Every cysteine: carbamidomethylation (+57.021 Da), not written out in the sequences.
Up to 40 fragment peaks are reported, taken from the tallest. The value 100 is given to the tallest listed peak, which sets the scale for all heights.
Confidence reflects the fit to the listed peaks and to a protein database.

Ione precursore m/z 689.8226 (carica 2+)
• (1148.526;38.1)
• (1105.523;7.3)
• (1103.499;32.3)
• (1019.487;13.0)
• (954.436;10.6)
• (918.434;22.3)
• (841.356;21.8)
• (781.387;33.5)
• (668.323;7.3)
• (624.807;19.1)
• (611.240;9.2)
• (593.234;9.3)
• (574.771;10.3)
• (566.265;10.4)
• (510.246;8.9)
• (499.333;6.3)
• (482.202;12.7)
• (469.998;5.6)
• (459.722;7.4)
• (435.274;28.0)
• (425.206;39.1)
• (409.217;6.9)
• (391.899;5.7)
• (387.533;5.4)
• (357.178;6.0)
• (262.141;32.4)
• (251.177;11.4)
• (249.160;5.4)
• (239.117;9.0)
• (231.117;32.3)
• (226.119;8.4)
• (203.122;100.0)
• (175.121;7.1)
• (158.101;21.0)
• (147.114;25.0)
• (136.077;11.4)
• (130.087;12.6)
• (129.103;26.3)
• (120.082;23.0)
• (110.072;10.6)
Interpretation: MVETHNEIYDK [99%]
Formula: C59H91N15O21S; Mass error: +5.2 ppm; Explained intensity: 63%; Bond coverage: 7 of 10; Protein's organism: Homo sapiens; Neutral mass: 1377.631 Da
Ion assignments: 110.072 Imm-H | 129.103 y1-H2O | 130.087 y1-NH3 | 136.077 Imm-Y | 147.114 y1 | 203.122 a2 | 231.117 b2 | 239.117 int. TH | 262.141 y2 | 357.178 int. NEI | 425.206 y3 | 459.722 y7 2+ | 482.202 int. ETHN | 510.246 y8 2+ | 574.771 y9 2+ | 841.356 b7 | 918.434 y7 | 954.436 b8 | 1019.487 y8 | 1148.526 y9

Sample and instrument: Sample organism: Homo sapiens. Fragmented using HCD.